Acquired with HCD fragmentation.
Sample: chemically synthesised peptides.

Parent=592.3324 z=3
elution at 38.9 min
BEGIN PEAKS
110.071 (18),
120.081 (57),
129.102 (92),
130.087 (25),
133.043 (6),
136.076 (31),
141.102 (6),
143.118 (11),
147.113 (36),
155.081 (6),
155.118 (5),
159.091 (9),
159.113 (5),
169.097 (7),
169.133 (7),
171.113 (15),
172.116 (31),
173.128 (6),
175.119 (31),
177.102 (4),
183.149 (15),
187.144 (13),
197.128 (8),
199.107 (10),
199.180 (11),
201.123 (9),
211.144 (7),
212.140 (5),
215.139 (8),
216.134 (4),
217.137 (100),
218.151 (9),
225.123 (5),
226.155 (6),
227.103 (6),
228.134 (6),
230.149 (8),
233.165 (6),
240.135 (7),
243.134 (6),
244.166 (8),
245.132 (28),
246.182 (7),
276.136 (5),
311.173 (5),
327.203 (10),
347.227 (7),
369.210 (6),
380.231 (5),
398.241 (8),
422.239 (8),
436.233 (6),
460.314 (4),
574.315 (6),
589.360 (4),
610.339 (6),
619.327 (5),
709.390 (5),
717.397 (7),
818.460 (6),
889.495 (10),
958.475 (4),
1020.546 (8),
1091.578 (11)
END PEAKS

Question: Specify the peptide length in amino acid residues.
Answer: It contains 16 residues.

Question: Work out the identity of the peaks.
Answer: 129.102 is y1-H2O, 130.087 is y1-NH3, 147.113 is y1, 217.137 is a2, 245.132 is b2, 246.182 is y2, 327.203 is internal PTK, 347.227 is y3, 398.241 is internal PTKA, 460.314 is y4, 589.360 is y5, 610.339 is y11²⁺, 709.390 is y13²⁺, 818.460 is y7, 889.495 is y8, 1020.546 is y9, 1091.578 is y10

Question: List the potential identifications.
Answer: MILPTKAMATQELTVK, probability 99%

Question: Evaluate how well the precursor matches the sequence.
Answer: By calculation the m/z is 592.3317, which means an error of +1.2 ppm.

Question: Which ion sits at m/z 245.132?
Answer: It is b2 at m/z 245.132: the first 2 residues (MI), charge 1+.

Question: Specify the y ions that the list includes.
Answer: y1, y2, y3, y4, y5, y7, y8, y9, y10, y11 and y13.

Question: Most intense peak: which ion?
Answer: For m/z 217.137, the assignment is a2: the first 2 residues (MI), charge 1+, minus CO.